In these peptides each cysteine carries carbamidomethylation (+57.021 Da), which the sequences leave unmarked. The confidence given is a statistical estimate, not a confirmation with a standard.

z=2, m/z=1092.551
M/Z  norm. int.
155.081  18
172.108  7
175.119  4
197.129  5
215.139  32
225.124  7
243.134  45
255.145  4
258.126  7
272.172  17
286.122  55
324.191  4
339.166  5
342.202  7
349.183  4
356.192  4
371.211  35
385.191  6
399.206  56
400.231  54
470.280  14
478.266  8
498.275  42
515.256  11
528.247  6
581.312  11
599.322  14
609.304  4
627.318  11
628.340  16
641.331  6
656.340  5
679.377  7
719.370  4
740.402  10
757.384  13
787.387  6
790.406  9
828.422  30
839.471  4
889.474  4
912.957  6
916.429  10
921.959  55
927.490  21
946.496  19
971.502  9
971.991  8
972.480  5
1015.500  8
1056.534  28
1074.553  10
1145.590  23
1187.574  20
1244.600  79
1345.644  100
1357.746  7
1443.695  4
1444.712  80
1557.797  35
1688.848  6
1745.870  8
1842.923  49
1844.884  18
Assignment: EIVPGMIVTGMEVAEIDGAPR
Certainty: 99%
Competing matches: none
Modifications: none; Elemental formula: C94H158N24O31S2; Monoisotopic mass: 2183.0966 Da; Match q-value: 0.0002; Precursor neutral mass: 2183.087 Da; Order not fixed by the main ion series: E1-I2, G18-A19
Labelled peaks:
y1 175.119
y2 272.172
y4 400.231
y5 515.256
y6 628.340
y7 757.384
y8 828.422
y9 927.490
y10 1056.534
y11 1187.574
y12 1244.600
y13 1345.644
y14 1444.712
y15 1557.797
y16 1688.848
y17 1745.870
y18 1842.923
y18++ 921.959
y19++ 971.502
b2 243.134
b3 342.202
b6 627.318
b7 740.402
b8 839.471
y2-NH3 255.145
y18-H2O++ 912.957
b2-H2O 225.124
b3-H2O 324.191
b5-H2O 478.266
b6-H2O 609.304
a2 215.139
a6 599.322
int PG 155.081
int VP 197.129
int PGM 286.122
int VPGM 385.191
int PGMI 399.206
int PGMIV 498.275
Further peaks fit a co-eluting peptide: QVQLNILEVKNPEVDAQLVAQGVAEQLSSR, 3+, precursor 1092.60. Ions: y3 349.183, b3 356.192, y6 719.370, y7 790.406, y8 889.474, y9 946.496, y10 1074.553, y11 1145.590, y13 1357.746

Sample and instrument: Digestion: trypsin. For these measurements the instrument was Q Exactive HF.